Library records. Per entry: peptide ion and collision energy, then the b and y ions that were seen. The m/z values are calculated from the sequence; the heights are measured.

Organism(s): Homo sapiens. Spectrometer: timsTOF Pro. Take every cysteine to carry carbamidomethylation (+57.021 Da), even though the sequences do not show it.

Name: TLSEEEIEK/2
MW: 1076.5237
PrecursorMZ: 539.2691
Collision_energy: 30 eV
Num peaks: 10
215.139 18 b(2)+
276.155 11 y(2)+
389.239 15 y(3)+
518.282 19 y(4)+
560.256 19 b(5)+
647.325 14 y(5)+
689.299 14 b(6)+
776.367 14 y(6)+
863.399 100 y(7)+
976.483 14 y(8)+

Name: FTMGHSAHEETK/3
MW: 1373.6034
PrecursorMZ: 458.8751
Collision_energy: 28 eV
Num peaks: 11
401.190 59 y(7)++
469.720 51 y(8)++
506.246 84 y(4)+
563.751 57 y(10)++
614.275 72 y(11)++
614.756 100 b(11)++
643.305 40 y(5)+
714.342 60 y(6)+
801.374 42 y(7)+
995.454 39 y(9)+
998.415 32 b(9)+

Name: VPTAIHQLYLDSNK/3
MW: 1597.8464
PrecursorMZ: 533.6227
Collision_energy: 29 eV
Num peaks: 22
261.156 19 y(2)+
298.176 42 b(3)+
348.188 38 y(3)+
369.213 20 b(4)+
374.211 30 b(7)++
463.215 49 y(4)+
482.297 20 b(5)+
559.285 29 y(9)++
576.299 47 y(5)+
615.828 32 y(10)++
619.356 25 b(6)+
651.346 39 y(11)++
701.870 100 y(12)++
739.362 52 y(6)+
747.415 22 b(7)+
750.396 52 y(13)++
852.446 40 y(7)+
860.499 35 b(8)+
980.505 32 y(8)+
1117.564 26 y(9)+
1136.646 15 b(10)+
1230.648 26 y(10)+

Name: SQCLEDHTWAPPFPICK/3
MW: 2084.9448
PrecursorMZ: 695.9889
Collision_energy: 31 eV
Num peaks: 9
376.129 100 b(3)+
517.280 53 y(4)+
761.401 24 y(6)+
855.919 69 y(14)++
858.454 12 y(7)+
929.491 39 y(8)+
935.934 46 y(15)++
1157.468 40 b(9)+
1228.505 10 b(10)+

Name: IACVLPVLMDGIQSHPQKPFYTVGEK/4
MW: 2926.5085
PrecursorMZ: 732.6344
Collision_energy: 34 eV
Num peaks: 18
333.177 56 y(3)+
345.159 43 b(3)+
444.228 64 b(4)+
557.312 20 b(5)+
654.364 41 b(6)+
753.433 99 b(7)+
759.391 87 y(13)++
823.420 83 y(14)++
866.517 52 b(8)+
879.962 88 y(15)++
908.473 52 y(16)++
940.477 36 y(8)+
965.987 100 y(17)++
1031.507 38 y(18)++
1043.053 72 b(19)++
1088.049 37 y(19)++
1137.583 92 y(20)++
1186.109 61 y(21)++

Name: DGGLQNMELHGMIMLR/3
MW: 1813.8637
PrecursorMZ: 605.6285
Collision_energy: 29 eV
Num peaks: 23
230.077 48 b(3)+
343.161 30 b(4)+
419.243 32 y(3)+
429.228 48 y(7)++
471.220 40 b(5)+
485.770 100 y(8)++
532.328 28 y(4)+
550.291 52 y(9)++
585.263 42 b(6)+
615.811 26 y(10)++
663.368 8 y(5)+
672.833 72 y(11)++
716.303 42 b(7)+
720.390 74 y(6)+
736.862 57 y(12)++
793.404 84 y(13)++
821.915 40 y(14)++
850.426 35 y(15)++
857.448 59 y(7)+
958.430 4 b(9)+
970.532 37 y(8)+
1099.575 34 y(9)+
1230.616 39 y(10)+